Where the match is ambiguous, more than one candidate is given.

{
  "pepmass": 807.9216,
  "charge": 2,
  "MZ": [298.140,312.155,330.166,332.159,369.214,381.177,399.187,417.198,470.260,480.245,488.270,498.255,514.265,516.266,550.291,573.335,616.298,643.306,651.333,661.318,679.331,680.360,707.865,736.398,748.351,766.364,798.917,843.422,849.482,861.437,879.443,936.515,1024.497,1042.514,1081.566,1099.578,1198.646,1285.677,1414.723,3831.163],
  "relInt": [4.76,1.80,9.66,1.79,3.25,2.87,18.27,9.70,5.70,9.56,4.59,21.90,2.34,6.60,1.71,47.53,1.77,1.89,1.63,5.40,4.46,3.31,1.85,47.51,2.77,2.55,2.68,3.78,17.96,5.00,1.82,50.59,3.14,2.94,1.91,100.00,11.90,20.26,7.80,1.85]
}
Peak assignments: y5 = 573.335, y6 = 736.398, y7 = 849.482, y8 = 936.515, y9 = 1099.578, y9²⁺ = 550.291, y10 = 1198.646, y11 = 1285.677, y12 = 1414.723, y12²⁺ = 707.865, b3 = 330.166, b4 = 417.198, b5 = 516.266, b6 = 679.331, b7 = 766.364, b8 = 879.443, b9 = 1042.514, y9-H2O = 1081.566, b3-H2O = 312.155, b4-H2O = 399.187, b5-H2O = 498.255, b6-H2O = 661.318, b7-H2O = 748.351, b8-H2O = 861.437, b9-H2O = 1024.497, a5 = 488.270, a6 = 651.333, precursor-H2O²⁺ = 798.917
First choice: SLESVYSLYPTLSR
ID confidence: secure
Elemental formula: C73H115N17O24
Cleavages seen: 8 of 13
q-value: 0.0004
Source protein: Serine-protein kinase ATM (ATM, Q13315)
Location: 2162-2175
Taxon: Homo sapiens
Residues whose order the peaks leave open: S1-L2, P10-R14

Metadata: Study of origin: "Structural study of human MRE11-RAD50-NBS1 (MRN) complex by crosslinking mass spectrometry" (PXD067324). The sample was obtained from Homo sapiens. Sample conditions: material: purified recombinant MRN complex with ATM and DNA; strain: Expi293F (expression host); treatment: BS3 crosslinking with 80 bp dsDNA, ATP and ATM; extract: in-gel trypsin digest. Digestion enzyme: trypsin. Data were collected on Orbitrap Exploris 480. These are deconvoluted peaks, so an ion of higher charge, the precursor included, can appear at its 1+ m/z.